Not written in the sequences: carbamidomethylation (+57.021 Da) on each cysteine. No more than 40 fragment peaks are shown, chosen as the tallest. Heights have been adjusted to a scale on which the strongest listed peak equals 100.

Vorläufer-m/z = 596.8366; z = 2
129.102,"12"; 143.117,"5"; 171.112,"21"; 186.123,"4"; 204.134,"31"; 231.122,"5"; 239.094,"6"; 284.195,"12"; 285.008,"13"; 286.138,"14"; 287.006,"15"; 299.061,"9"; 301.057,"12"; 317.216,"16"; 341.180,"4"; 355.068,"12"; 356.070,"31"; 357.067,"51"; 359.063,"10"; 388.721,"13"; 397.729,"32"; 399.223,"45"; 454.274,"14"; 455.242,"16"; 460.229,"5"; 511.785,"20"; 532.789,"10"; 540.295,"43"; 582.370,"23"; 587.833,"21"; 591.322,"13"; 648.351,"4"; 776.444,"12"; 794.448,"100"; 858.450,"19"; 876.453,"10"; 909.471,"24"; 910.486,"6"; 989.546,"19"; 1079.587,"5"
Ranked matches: {"LGLDPDKHLGK": "99%"}
Modifications: none
Marked peaks:
| m/z | ion |
|---|---|
| 129.102 | y1-18 |
| 143.117 | a2 |
| 171.112 | b2 |
| 186.123 | y2-18 |
| 204.134 | y2 |
| 284.195 | b3 |
| 286.138 | int GLD |
| 317.216 | y3 |
| 341.180 | int PDK |
| 388.721 | y7-18^2 |
| 397.729 | y7^2 |
| 399.223 | b4 |
| 454.274 | y4 |
| 455.242 | y8^2 |
| 511.785 | y9^2 |
| 540.295 | y10^2 |
| 582.370 | y5 |
| 587.833 | p-18^2 |
| 591.322 | int PDKHL |
| 776.444 | y7-18 |
| 794.448 | y7 |
| 858.450 | b8-18 |
| 876.453 | b8 |
| 909.471 | y8 |
| 989.546 | b9 |
| 1079.587 | y10 |

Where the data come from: Material from Homo sapiens was analysed. The fragmentation method was HCD.